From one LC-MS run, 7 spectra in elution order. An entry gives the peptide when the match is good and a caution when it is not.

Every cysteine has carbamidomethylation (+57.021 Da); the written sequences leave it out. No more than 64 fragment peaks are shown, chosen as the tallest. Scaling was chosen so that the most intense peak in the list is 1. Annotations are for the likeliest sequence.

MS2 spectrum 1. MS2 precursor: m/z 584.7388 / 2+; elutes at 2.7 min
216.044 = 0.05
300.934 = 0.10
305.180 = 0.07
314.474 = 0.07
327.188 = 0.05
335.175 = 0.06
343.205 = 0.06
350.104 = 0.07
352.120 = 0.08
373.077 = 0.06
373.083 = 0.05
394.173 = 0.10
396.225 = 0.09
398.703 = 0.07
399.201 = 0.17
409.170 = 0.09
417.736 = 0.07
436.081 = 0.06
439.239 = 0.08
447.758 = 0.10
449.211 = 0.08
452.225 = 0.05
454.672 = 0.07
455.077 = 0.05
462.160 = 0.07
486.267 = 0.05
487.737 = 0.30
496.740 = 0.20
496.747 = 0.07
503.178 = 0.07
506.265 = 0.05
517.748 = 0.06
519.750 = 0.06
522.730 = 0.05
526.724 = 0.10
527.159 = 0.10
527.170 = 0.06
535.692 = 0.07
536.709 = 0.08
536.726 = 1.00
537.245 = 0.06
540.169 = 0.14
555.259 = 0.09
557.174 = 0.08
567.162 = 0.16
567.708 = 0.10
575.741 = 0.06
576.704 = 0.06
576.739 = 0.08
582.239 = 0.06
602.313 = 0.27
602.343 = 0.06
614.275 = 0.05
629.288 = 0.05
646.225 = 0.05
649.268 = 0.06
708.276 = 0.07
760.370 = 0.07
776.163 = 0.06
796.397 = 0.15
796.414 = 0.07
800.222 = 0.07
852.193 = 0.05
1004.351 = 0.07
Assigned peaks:
  216.044 a1
  305.180 y3
  373.077 b2
  398.703 y8^2
  567.162 b4
  575.741 p-H2O^2
  602.313 y6
  796.397 y8
  1004.351 b9-H2O
Proposed peptide: Y[Phospho]EGHPAEGTK
Confidence: highly likely, 90%
Close rivals: none

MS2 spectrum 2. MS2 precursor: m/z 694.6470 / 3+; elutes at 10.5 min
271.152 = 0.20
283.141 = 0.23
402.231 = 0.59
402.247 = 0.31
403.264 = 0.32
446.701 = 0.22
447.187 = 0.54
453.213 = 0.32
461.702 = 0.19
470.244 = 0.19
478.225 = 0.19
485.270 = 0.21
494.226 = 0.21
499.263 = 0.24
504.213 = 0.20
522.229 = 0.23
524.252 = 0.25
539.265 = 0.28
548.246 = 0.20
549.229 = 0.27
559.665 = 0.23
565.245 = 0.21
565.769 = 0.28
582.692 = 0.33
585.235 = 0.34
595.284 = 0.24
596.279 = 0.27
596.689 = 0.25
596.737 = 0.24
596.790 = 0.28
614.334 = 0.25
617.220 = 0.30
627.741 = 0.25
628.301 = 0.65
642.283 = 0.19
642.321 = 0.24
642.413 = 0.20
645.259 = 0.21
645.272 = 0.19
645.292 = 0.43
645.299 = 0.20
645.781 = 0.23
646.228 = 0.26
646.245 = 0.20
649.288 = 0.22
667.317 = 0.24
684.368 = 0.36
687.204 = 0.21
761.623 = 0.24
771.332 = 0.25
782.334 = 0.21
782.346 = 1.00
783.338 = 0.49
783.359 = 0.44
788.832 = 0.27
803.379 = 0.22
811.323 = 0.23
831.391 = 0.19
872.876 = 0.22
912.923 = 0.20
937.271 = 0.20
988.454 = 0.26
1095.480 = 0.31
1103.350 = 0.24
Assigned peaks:
  402.231 y4
  446.701 y8-H2O^2
  447.187 y8-NH3^2
  453.213 b5-NH3
  470.244 b5
  485.270 y5-H3PO4
  499.263 y10-H3PO4^2
  524.252 b6-NH3
  548.246 y10^2
  565.245 y5-H2O
  628.301 b7
  684.368 y7-H3PO4
  771.332 y15^2
  782.346 y7
  1095.480 y10
Proposed peptide: AAQQAASSSGQGQQAQT[Phospho]PTGK
Confidence: highly likely, 90%
Close rivals: none

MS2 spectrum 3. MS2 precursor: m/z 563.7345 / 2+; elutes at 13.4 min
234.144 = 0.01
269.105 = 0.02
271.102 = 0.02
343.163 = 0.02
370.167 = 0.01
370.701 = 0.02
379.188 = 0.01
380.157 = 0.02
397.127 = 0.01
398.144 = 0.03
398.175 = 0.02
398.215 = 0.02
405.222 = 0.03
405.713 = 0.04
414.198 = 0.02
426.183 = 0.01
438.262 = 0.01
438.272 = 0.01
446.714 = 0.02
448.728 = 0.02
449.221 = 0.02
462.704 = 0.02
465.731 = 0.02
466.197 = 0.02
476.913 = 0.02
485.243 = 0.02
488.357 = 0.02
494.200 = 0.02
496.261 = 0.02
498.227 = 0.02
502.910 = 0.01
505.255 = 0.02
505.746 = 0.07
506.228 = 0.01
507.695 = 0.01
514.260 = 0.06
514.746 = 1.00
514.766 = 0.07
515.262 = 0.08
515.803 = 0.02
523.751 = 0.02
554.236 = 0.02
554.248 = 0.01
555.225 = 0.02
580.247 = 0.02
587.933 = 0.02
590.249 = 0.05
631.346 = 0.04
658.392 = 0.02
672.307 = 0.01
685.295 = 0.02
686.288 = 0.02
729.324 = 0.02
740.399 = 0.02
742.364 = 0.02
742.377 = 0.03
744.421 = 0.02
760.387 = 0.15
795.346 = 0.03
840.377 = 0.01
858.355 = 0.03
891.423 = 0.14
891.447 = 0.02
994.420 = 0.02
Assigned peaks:
  234.144 y2
  269.105 b2
  398.144 b3
  398.175 b7-H3PO4^2
  514.746 p-H3PO4^2
  555.225 p-NH3^2
  580.247 b5-H3PO4
  631.346 y6-H3PO4
  729.324 y6
  760.387 y7-H3PO4
  795.346 b7-H3PO4
  858.355 y7
  891.423 y8-H3PO4
Proposed peptide: HMES[Phospho]LSQSK
Confidence: about even, 40%
Close rivals: HMESLS[Phospho]QSK [less likely, 35%]; HMESLSQS[Phospho]K [less likely, 25%]

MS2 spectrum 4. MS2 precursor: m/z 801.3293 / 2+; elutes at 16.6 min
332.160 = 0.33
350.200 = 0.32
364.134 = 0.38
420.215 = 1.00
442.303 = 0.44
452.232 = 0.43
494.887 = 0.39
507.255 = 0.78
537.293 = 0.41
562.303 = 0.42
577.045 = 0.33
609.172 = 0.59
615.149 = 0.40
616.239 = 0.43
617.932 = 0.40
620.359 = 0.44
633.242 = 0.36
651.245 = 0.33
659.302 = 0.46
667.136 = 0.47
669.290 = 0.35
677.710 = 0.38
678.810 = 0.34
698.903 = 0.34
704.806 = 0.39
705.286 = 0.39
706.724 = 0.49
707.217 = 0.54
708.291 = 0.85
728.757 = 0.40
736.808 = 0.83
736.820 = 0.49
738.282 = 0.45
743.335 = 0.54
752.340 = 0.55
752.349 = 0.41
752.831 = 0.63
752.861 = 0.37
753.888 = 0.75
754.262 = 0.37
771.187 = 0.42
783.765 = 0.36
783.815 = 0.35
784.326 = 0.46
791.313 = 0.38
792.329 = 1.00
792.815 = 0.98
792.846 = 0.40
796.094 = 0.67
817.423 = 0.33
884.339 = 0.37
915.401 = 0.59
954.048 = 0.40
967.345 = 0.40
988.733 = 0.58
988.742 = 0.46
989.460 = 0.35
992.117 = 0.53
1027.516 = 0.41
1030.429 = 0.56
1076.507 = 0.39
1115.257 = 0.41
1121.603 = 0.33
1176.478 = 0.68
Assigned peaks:
  332.160 y3-NH3
  420.215 y4
  507.255 y5
  616.239 y12^2
  651.245 y13-NH3^2
  659.302 y14-H3PO4^2
  708.291 y14^2
  736.808 y15^2
  752.340 p-H3PO4^2
  792.329 p-H2O^2
  792.815 p-NH3^2
  817.423 y8-H3PO4
  884.339 b10-H3PO4
  915.401 y8
  989.460 y10-H3PO4
  1030.429 y9
  1076.507 y11-H3PO4
Proposed peptide: EGPSGSGDS[Phospho]QLSASSR
Confidence: highly likely, 90%
Close rivals: EGPSGSGDSQLS[Phospho]ASSR [less likely, 10%]

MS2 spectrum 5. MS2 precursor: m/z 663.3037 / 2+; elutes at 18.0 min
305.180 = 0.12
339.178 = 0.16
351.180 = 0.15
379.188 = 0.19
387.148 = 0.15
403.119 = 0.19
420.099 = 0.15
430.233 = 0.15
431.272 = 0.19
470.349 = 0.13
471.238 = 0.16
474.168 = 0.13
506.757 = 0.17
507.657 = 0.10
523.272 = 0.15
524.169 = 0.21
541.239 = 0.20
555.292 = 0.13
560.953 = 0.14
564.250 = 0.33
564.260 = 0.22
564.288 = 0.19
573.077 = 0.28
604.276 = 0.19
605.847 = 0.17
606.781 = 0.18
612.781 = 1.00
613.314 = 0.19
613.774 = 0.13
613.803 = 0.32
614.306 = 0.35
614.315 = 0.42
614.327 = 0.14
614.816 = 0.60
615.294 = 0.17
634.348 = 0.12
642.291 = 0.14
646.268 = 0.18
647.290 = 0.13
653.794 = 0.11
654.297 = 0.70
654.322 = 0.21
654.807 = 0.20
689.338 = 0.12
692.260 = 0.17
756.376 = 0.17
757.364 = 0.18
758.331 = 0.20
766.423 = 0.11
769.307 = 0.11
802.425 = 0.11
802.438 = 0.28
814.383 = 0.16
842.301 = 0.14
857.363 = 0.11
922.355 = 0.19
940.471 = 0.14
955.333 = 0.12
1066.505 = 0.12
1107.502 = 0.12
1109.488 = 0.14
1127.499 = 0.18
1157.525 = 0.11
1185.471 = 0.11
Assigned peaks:
  305.180 y3
  524.169 b5
  564.250 y11^2
  604.276 y12-NH3^2
  612.781 y12^2
  614.315 p-H3PO4^2
  614.816 p-H3PO4^2 M+1
  634.348 y6
  654.297 p-H2O^2
  692.260 b7
  802.425 y8
  922.355 b9
  1109.488 y11-H2O
  1127.499 y11
Proposed peptide: TPTGS[Phospho]PATEVSAK
Confidence: highly likely, 95%
Close rivals: TPT[Phospho]GSPATEVSAK [less likely, 5%]

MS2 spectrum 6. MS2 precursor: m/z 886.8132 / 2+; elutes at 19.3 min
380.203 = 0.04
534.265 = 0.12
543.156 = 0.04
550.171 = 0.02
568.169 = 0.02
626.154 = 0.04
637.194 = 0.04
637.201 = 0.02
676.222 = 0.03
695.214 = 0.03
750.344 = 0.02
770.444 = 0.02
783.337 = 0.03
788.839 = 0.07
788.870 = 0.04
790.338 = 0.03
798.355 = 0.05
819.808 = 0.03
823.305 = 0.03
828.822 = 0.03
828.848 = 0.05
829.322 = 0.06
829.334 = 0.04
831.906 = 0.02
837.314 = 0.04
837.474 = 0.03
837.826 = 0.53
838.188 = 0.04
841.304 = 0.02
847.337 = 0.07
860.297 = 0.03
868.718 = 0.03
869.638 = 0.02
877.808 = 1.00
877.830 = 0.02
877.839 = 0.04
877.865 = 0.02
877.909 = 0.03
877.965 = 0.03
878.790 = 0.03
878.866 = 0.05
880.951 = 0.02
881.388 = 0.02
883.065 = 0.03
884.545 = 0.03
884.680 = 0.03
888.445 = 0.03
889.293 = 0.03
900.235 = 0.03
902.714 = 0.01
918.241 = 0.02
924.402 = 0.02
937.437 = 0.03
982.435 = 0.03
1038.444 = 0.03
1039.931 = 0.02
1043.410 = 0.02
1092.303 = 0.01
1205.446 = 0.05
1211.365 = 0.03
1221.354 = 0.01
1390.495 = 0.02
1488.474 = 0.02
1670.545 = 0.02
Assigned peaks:
  534.265 y4
  568.169 b4
  637.201 b5-H3PO4
  750.344 y6
  837.826 p-H3PO4^2
  877.808 p-H2O^2
  918.241 b8-H2O
  924.402 y8
  1038.444 y10
  1092.303 b10-H2O
  1205.446 y11
  1221.354 b11-H2O
Proposed peptide: ERS[Phospho]DS[Phospho]GGSSSEPFDR
Confidence: highly likely, 90%
Close rivals: none

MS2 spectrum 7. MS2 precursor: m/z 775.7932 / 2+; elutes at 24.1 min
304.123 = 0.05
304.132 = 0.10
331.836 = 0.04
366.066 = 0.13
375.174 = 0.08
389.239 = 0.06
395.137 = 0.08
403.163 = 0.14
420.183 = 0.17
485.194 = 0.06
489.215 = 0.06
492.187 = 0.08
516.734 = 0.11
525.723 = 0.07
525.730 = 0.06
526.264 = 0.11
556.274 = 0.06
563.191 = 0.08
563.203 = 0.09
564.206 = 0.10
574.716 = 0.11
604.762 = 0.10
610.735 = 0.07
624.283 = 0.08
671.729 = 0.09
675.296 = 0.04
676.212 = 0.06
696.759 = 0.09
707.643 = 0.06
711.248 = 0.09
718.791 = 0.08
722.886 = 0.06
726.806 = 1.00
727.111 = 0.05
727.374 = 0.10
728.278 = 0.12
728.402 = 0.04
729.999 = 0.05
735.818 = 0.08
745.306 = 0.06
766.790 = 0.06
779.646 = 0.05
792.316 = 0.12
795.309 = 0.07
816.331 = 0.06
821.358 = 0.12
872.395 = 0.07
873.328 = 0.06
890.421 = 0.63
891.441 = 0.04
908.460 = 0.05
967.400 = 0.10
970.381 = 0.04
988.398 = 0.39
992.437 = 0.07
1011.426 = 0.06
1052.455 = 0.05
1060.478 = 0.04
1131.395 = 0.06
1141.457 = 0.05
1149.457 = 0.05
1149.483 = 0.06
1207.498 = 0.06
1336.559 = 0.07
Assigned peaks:
  304.132 a3
  395.137 internal-YAC
  403.163 b4
  525.730 y8-H3PO4^2
  563.191 b5
  574.716 y8^2
  610.735 b10-NH3^2
  711.248 y5-NH3
  726.806 p-H3PO4^2
  728.278 y5
  766.790 p-H2O^2
  873.328 y6-H2O
  890.421 y7-H3PO4
  970.381 y7-H2O
  988.398 y7
  1131.395 y8-NH3
Proposed peptide: [Gln->pyro-Glu]-QGYACPYYHNS[Phospho]K
Confidence: more likely than not, 80%
Close rivals: [Gln->pyro-Glu]-QGYACPYY[Phospho]HNSK [less likely, 5%]

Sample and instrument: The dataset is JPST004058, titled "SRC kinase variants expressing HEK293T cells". The sample was prepared from Homo sapiens. Lysate digested with EasyPep Mini kit; phosphopeptides enriched with High-Select TiO2 kit; LC-MS/MS. The sample: strain: HEK293T; material: cell lysate; extract: TiO2 phosphopeptide enrichment. Protein digestion was performed with trypsin.